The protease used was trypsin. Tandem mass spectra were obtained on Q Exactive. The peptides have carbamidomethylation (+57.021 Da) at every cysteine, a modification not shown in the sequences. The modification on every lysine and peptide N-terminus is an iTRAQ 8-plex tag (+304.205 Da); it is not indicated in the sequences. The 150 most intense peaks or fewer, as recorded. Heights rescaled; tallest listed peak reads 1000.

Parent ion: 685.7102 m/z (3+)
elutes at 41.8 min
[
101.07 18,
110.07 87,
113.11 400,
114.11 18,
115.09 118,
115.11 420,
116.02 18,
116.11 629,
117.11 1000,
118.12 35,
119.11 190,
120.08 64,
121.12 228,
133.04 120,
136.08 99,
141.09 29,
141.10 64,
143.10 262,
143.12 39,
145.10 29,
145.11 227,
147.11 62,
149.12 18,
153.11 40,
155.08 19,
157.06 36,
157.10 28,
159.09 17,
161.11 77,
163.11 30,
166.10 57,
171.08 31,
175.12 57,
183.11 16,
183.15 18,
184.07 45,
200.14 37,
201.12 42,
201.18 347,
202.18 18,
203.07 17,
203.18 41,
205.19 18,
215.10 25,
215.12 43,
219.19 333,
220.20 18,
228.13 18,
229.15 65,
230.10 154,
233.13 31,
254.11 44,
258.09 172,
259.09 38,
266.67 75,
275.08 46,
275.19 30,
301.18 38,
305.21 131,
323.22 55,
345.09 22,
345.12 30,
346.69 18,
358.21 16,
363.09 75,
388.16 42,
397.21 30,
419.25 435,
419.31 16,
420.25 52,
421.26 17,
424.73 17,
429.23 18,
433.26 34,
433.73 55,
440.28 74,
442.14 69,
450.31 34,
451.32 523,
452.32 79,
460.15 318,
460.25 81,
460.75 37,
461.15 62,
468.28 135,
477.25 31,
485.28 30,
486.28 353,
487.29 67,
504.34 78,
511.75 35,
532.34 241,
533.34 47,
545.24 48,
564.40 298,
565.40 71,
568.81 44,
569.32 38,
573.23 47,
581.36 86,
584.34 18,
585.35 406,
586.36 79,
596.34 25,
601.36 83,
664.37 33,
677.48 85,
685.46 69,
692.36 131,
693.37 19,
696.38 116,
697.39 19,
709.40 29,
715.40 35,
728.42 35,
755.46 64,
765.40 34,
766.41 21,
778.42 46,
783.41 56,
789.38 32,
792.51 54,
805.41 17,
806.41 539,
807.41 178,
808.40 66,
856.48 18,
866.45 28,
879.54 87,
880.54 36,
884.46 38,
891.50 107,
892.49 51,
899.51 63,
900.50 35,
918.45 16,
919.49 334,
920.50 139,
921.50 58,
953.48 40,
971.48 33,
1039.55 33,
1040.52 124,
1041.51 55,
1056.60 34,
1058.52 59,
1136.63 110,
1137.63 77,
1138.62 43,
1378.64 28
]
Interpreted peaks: 451.32 (y1), 564.40 (y2), 677.48 (y3), 792.51 (y4), 879.54 (y5), 440.28 (y5²⁺), 1136.63 (y7), 568.81 (y7²⁺), 419.25 (b1), 532.34 (b2), 692.36 (b3), 806.41 (b4), 919.49 (b5), 1378.64 (b9), 789.38 (b4-NH3), 504.34 (a2), 664.37 (a3), 778.42 (a4), 891.50 (a5), 345.09 (internal CSD-H2O), 345.12 (internal PCS), 363.09 (internal CSD), 388.16 (internal LCN), 429.23 (internal SDLL), 460.15 (internal PCSD), 573.23 (internal PCSDL), 133.04 (immonium C(cam)), 305.21 (cleaved tag), 113.11 (tag reporter), 114.11 (tag reporter), 115.11 (tag reporter), 116.11 (tag reporter), 117.11 (tag reporter), 118.12 (tag reporter), 119.11 (tag reporter), 121.12 (tag reporter), 452.32 (y1 iso1), 461.15 (internal PCSD iso1), 533.34 (b2 iso1), 565.40 (y2 iso1), 569.32 (y7²⁺ iso1), 693.37 (b3 iso1), 807.41 (b4 iso1), 880.54 (y5 iso1), 920.50 (b5 iso1), 921.50 (b5 iso2), 1137.63 (y7 iso1), 1138.62 (y7 iso2)
Peptide: NLCNLPCSDLLK
Confidence in the match: 99%
PTMs: only the fixed ones
Calculated mass: 2054.1114 Da
Mass error: -1.3 ppm
Cleavages seen: 10 of 11
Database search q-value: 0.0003
Protein: lysozyme (lysc, B5AC76)
Position in protein: 90-101
Order taken from the database: P6-C7